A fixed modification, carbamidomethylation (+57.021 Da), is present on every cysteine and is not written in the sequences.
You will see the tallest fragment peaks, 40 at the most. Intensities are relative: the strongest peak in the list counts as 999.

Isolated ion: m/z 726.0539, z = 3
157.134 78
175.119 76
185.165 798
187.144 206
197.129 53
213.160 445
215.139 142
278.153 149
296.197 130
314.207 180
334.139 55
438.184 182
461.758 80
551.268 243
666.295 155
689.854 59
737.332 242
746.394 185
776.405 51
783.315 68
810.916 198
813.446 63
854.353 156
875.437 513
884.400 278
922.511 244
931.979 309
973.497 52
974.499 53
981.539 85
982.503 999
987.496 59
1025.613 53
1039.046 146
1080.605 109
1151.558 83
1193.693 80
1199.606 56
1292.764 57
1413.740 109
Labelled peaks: 278.153 = y2, 438.184 = y3, 551.268 = y4, 666.295 = y5, 737.332 = y6, 884.400 = y7, 1151.558 = y10, 689.854 = y12++, 746.394 = y13++, 810.916 = y14++, 875.437 = y15++, 931.979 = y16++, 982.503 = y17++, 1039.046 = y18++, 213.160 = b2, 314.207 = b3, 1193.693 = b11, 1292.764 = b12, 813.446 = b15++, 973.497 = y17-H2O++, 296.197 = b3-H2O, 185.165 = a2, 187.144 = internal-LT-CO, 197.129 = internal-LT-H2O, 215.139 = internal-LT, 334.139 = internal-FAD
Hits:
1. VLTLEELRAPAVFADLCMK (confident)
PTMs: only the fixed ones | Chemical formula: C97H162N24O28S2 | Theoretical neutral mass: 2175.1432 Da | Precursor mass error: -1.5 ppm

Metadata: Organism: Cupriavidus necator H16. The study asks how the chemolithoautotroph Cupriavidus necator H16 allocates its proteome across growth conditions. Cells were grown in chemostats limited by fructose, formate, succinate or ammonium, with the dilution (growth) rate raised stepwise from 0.05 to 0.25 per hour. Steady-state proteomes were quantified label-free and used to constrain a resource balance analysis model. Sample conditions: strain: H16 (DSM 428); genome: GCA_000009285.2; material: whole cells; setting: chemostat steady state; medium: minimal medium, ammonium limitation (fructose carbon source); dilution rate: 0.20 per hour. The proteins underwent trypsin digestion. Instrument = Q Exactive HF; fragmentation = HCD.